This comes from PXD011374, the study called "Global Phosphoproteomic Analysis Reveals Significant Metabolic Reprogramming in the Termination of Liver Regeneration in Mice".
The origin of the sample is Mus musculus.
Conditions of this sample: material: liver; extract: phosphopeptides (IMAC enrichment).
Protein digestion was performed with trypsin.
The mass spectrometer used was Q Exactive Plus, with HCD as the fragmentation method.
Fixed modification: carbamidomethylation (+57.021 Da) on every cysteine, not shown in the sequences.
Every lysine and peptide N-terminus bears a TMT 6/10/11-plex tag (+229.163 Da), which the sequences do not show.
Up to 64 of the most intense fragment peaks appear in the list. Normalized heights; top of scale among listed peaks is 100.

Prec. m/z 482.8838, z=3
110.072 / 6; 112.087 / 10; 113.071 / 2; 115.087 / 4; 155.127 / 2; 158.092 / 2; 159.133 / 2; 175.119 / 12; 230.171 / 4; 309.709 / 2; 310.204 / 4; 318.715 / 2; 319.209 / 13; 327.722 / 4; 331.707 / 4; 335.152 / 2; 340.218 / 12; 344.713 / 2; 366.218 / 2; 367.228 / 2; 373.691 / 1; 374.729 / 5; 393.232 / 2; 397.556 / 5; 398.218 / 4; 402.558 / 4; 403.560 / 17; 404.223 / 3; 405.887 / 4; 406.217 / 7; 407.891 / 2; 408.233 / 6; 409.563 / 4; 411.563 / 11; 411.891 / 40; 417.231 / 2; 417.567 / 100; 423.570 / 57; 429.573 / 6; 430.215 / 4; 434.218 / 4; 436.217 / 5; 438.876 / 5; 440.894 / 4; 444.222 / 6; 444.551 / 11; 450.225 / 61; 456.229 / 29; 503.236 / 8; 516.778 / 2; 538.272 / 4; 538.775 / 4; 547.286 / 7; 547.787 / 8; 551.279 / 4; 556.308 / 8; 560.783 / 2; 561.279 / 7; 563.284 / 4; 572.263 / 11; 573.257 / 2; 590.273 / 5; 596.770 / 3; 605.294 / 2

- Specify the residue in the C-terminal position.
  Arginine, written R.

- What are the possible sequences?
  HRRS[Phospho]S[Phospho]VCR (0.99)

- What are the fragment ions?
  imm H 110.072
imm R-NH3 112.087
y1-NH3+ 158.092
y1+ 175.119
cleaved tag 230.171
b3-NH3++ 331.707
y2+ 335.152
b3++ 340.218
b1+ 367.228
b4-H3PO4++ 374.729
y3+ 434.218
precursor-H3PO4+++ 450.225
y4-H3PO4+ 503.236

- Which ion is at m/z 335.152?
  At m/z 335.152: y2+, corresponding to the last 2 residues (CR), charge 1+.

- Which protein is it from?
  Protein phosphatase 1 regulatory subunit 12C (Ppp1r12c, Q3UMT1), residues 344 to 351.

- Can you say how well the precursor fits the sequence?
  The calculated m/z comes out at 482.8845, for an error of -1.3 ppm.